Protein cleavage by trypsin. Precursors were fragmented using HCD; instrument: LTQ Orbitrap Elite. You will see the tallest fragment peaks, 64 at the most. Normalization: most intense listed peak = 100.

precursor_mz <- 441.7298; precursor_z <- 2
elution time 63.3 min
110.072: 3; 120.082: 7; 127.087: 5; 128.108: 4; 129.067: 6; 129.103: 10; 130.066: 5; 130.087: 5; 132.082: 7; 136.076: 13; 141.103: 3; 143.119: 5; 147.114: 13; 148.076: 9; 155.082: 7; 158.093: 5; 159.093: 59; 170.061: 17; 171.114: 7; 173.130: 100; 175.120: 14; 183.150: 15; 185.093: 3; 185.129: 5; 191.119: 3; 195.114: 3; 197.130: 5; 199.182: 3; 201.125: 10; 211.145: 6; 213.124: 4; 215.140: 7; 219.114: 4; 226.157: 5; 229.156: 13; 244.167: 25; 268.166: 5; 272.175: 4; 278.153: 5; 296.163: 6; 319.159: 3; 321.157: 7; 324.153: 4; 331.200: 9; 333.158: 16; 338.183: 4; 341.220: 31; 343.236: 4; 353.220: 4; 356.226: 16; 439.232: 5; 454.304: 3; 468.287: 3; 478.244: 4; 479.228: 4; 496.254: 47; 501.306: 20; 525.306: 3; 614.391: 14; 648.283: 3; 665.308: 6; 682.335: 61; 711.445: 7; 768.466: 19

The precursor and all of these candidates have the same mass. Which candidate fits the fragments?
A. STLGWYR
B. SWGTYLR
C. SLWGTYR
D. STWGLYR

C; SLWGTYR. Counting the matched b and y ions gives 2 for A, 1 for B, 6 for C and 2 for D.

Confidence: 0.99
Peak annotations:
a2	173.130
y5	682.335
imm W	159.093
y4	496.254
y5-NH3 2+	333.158
y1	175.120
imm Y	136.076
b2	201.125
y2-NH3	321.157
y5-NH3	665.308
y1-NH3	158.093
y3	439.232
y2	338.183
y4-NH3	479.228
y4-H2O	478.244